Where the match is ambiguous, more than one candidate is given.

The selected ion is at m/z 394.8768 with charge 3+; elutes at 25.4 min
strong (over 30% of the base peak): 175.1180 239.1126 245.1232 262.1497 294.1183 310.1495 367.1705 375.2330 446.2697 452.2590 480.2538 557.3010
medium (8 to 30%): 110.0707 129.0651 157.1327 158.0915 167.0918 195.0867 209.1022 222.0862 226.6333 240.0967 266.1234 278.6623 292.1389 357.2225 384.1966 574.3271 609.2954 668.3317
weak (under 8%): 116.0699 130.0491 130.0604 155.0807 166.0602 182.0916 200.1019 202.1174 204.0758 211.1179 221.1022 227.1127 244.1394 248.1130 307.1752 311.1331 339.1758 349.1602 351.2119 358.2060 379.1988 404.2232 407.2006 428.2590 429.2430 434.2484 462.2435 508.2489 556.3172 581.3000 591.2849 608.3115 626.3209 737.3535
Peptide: THAGIEQAISR - 0.99
Modified residues: none; Explained intensity: 79%; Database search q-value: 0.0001; Stretches of unproven order: T1-H2
Ion assignments: 175.1180 y1 | 262.1497 y2 | 375.2330 y3 | 446.2697 y4 | 574.3271 y5 | 239.1126 b2 | 310.1495 b3 | 367.1705 b4 | 480.2538 b5 | 609.2954 b6 | 737.3535 b7 | 158.0915 y1-NH3 | 244.1394 y2-H2O | 245.1232 y2-NH3 | 357.2225 y3-H2O | 358.2060 y3-NH3 | 428.2590 y4-H2O | 429.2430 y4-NH3 | 556.3172 y5-H2O | 557.3010 y5-NH3 | 278.6623 y5-H2O²⁺ | 221.1022 b2-H2O | 292.1389 b3-H2O | 349.1602 b4-H2O | 462.2435 b5-H2O | 591.2849 b6-H2O | 211.1179 a2 | 339.1758 a4 | 452.2590 a5 | 581.3000 a6 | 129.0651 int AG | 200.1019 int QA | 209.1022 int HA | 266.1234 int HAG | 110.0707 imm. H

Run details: Proteins were proteolysed with trypsin. Instrument: Orbitrap Fusion Lumos, HCD.